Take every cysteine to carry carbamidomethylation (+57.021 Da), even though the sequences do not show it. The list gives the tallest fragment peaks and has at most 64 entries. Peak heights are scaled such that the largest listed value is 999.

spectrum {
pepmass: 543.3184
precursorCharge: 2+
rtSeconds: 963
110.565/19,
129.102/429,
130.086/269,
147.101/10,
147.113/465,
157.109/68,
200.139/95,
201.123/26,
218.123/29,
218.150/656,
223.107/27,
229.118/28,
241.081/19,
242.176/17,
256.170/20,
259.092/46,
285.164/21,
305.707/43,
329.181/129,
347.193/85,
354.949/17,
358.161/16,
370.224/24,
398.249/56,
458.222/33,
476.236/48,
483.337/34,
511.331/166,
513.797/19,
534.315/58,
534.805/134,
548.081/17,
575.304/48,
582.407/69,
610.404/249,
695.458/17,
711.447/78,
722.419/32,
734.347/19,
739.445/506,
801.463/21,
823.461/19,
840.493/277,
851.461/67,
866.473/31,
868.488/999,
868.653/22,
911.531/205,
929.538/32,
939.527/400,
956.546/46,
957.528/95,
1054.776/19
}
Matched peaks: [(147.113, "y1 +K"), (218.150, "y2 +A"), (347.193, "y3 +E"), (476.236, "y4 +E"), (575.304, "y5 +V"), (801.463, "y7 +II"), (929.538, "y8 +Q"), (285.164, "b2 +RQ"), (398.249, "b3 +I"), (511.331, "b4 +I"), (256.170, "b4 2+"), (610.404, "b5 +V"), (305.707, "b5 2+"), (739.445, "b6 +E"), (370.224, "b6 2+"), (868.488, "b7 +E"), (939.527, "b8 +A"), (129.102, "y1-H2O"), (130.086, "y1-NH3"), (200.139, "y2-H2O"), (201.123, "y2-NH3"), (329.181, "y3-H2O"), (458.222, "y4-H2O"), (911.531, "y8-H2O"), (722.419, "b6-NH3"), (851.461, "b7-NH3"), (483.337, "a4"), (582.407, "a5"), (711.447, "a6"), (840.493, "a7"), (534.315, "precursor-H2O 2+"), (534.805, "precursor-NH3 2+"), (229.118, "VE internal"), (241.081, "EE-H2O internal"), (259.092, "EE internal"), (358.161, "VEE internal")]
Likeliest peptide: RQIIVEEAK
How sure: very strong
Molecular formula: C47H84N14O15
Precursor mass error: -1.7 ppm
Matched intensity: 92%
Bond coverage: 8 of 8
Neutral mass: 1084.622 Da
Residues the ladder does not order: none

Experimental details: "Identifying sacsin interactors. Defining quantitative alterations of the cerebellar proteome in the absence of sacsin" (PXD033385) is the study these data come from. The study's record names Homo sapiens and Mus musculus. The protease used was trypsin. The peptide ions were fragmented by HCD.